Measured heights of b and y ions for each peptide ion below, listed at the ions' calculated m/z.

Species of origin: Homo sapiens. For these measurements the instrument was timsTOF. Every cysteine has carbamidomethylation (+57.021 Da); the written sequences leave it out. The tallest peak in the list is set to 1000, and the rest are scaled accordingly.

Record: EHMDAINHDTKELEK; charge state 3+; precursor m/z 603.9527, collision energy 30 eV
<pre>
267.109|404 [b2]
398.149|221 [b3]
431.729|925 [y7++]
500.259|324 [y8++]
513.176|371 [b4]
532.217|639 [b9++]
649.341|347 [y11++]
697.297|310 [b6]
706.854|625 [y12++]
711.309|530 [b12++]
747.425|333 [y6]
772.375|1000 [y13++]
811.340|314 [b7]
862.452|235 [y7]
999.511|202 [y8]
1113.553|235 [y9]
</pre>

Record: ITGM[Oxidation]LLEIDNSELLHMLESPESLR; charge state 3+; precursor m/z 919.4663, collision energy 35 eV
<pre>
419.196|214 [b4]
532.280|379 [b5]
601.330|203 [y5]
645.364|302 [b6]
656.340|1000 [y11++]
688.362|198 [y6]
774.407|181 [b7]
817.405|286 [y7]
820.919|379 [y14++]
848.435|780 [b15++]
887.491|385 [b8]
935.454|467 [y16++]
991.996|308 [y17++]
1056.518|368 [y18++]
1061.530|203 [y9]
1113.060|335 [y19++]
1169.602|445 [y20++]
1198.589|478 [y10]
1203.593|379 [b11]
1271.630|357 [y22++]
</pre>

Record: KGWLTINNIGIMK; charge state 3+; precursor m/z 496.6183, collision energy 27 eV
<pre>
372.203|326 [b3]
391.237|384 [y3]
395.218|379 [y7++]
407.235|232 [b7++]
448.259|558 [y4]
464.256|742 [b8++]
485.287|484 [b4]
561.343|195 [y5]
586.335|1000 [b5]
675.386|300 [y6]
699.419|384 [b6]
789.429|526 [y7]
813.462|568 [b7]
902.513|305 [y8]
927.505|637 [b8]
</pre>

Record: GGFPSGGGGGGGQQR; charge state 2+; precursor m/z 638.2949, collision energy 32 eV
<pre>
262.119|922 [b3]
303.178|383 [y2]
359.171|783 [b4]
446.203|669 [b5]
488.258|765 [y4]
503.225|652 [b6]
545.279|330 [y5]
560.246|904 [b7]
602.300|609 [y6]
617.268|609 [b8]
659.322|600 [y7]
674.289|800 [b9]
716.343|591 [y8]
731.311|591 [b10]
773.365|852 [y9]
830.386|870 [y10]
917.418|887 [y11]
1014.471|1000 [y12]
</pre>

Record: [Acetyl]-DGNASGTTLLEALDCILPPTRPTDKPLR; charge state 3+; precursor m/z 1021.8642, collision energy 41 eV
<pre>
329.109|567 [b3]
400.146|691 [b4]
487.178|444 [b5]
513.351|573 [y4]
544.200|298 [b6]
590.844|455 [y10++]
639.370|646 [y11++]
645.247|506 [b7]
695.912|725 [y12++]
746.295|410 [b8]
826.478|556 [y7]
832.469|1000 [y14++]
859.379|236 [b9]
889.983|629 [y15++]
946.525|354 [y16++]
972.463|399 [b10]
982.043|960 [y17++]
1046.565|506 [y18++]
1101.506|652 [b11]
1103.107|416 [y19++]
1159.649|472 [y20++]
1172.543|663 [b12]
1210.172|562 [y21++]
1260.696|686 [y22++]
1285.627|197 [b13]
1289.207|405 [y23++]
1332.723|399 [y24++]
1368.242|590 [y25++]
</pre>

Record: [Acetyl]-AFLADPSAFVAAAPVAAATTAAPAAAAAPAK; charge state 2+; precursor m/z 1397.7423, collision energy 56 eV
<pre>
315.203|504 [y3]
374.207|513 [b3]
386.240|455 [y4]
445.245|335 [b4]
457.277|482 [y5]
528.314|513 [y6]
560.271|156 [b5]
767.441|1000 [y9]
815.393|544 [b8]
838.478|518 [y10]
909.515|326 [y11]
962.462|170 [b9]
1010.563|112 [y12]
1061.530|281 [b10]
1111.611|205 [y13]
1132.567|259 [b11]
1182.648|567 [y14]
1203.604|179 [b12]
1253.685|156 [y15]
1274.642|245 [b13]
1520.843|496 [y18]
1591.880|138 [y19]
1662.917|188 [y20]
</pre>

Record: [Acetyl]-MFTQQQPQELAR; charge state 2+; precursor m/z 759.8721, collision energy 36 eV
<pre>
246.156|521 [y2]
321.127|367 [b2]
359.240|312 [y3]
422.174|208 [b3]
488.283|300 [y4]
550.233|462 [b4]
616.341|783 [y5]
678.292|1000 [b5]
713.394|508 [y6]
806.350|392 [b6]
841.453|275 [y7]
969.511|317 [y8]
1097.570|312 [y9]
1198.617|358 [y10]
1345.686|183 [y11]
</pre>

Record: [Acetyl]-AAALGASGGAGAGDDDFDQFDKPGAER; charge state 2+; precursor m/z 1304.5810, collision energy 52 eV
<pre>
497.272|903 [b6]
529.273|575 [y5]
584.304|1000 [b7]
657.368|646 [y6]
698.347|655 [b9]
1047.522|478 [y9]
1309.617|327 [y11]
</pre>

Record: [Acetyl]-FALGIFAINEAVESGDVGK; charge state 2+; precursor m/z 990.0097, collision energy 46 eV
<pre>
431.229|854 [b4]
475.251|1000 [y5]
544.313|226 [b5]
691.326|365 [y7]
691.381|949 [b6]
762.419|277 [b7]
790.394|482 [y8]
861.431|365 [y9]
875.503|350 [b8]
990.474|701 [y10]
1104.517|555 [y11]
1217.601|613 [y12]
1288.638|321 [y13]
1435.706|467 [y14]
</pre>

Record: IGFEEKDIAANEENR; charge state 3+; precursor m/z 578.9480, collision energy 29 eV
<pre>
289.162|267 [y2]
331.149|824 [y5++]
402.186|218 [y7++]
410.198|279 [b7++]
418.204|570 [y3]
447.224|594 [b4]
466.740|540 [b8++]
502.258|406 [b9++]
537.777|327 [b10++]
547.247|570 [y4]
576.266|370 [b5]
580.289|733 [y10++]
594.798|455 [b11++]
644.810|582 [y11++]
659.320|624 [b12++]
661.290|939 [y5]
704.361|394 [b6]
709.331|691 [y12++]
732.327|624 [y6]
782.866|1000 [y13++]
803.364|485 [y7]
811.376|903 [y14++]
819.388|394 [b7]
916.448|982 [y8]
932.472|352 [b8]
1003.509|297 [b9]
1031.475|242 [y9]
1074.547|442 [b10]
1159.570|430 [y10]
1188.589|279 [b11]
1288.613|430 [y11]
</pre>

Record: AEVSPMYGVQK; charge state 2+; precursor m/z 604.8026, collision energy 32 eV
<pre>
300.155|271 [b3]
374.240|351 [y3]
387.187|550 [b4]
431.261|848 [y4]
594.325|887 [y5]
725.365|404 [y6]
822.418|1000 [y7]
835.365|318 [b8]
909.450|411 [y8]
1008.518|576 [y9]
</pre>

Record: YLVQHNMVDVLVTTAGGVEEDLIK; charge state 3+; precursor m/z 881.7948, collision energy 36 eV
<pre>
376.223|401 [b3]
488.308|370 [y4]
504.282|302 [b4]
550.763|609 [b9++]
600.298|521 [b10++]
616.822|526 [y12++]
617.350|656 [y5]
656.840|912 [b11++]
666.356|1000 [y13++]
706.374|297 [b12++]
722.898|380 [y14++]
746.393|292 [y6]
755.383|323 [b6]
756.898|609 [b13++]
807.421|203 [b14++]
845.461|161 [y7]
871.451|688 [b16++]
886.424|167 [b7]
899.961|104 [b17++]
902.483|646 [y8]
949.496|703 [b18++]
959.504|516 [y9]
985.492|391 [b8]
1030.542|448 [y10]
1100.519|276 [b9]
1131.589|370 [y11]
1199.588|115 [b10]
1232.637|469 [y12]
1312.672|651 [b11]
1331.705|312 [y13]
1411.740|604 [b12]
1444.789|198 [y14]
</pre>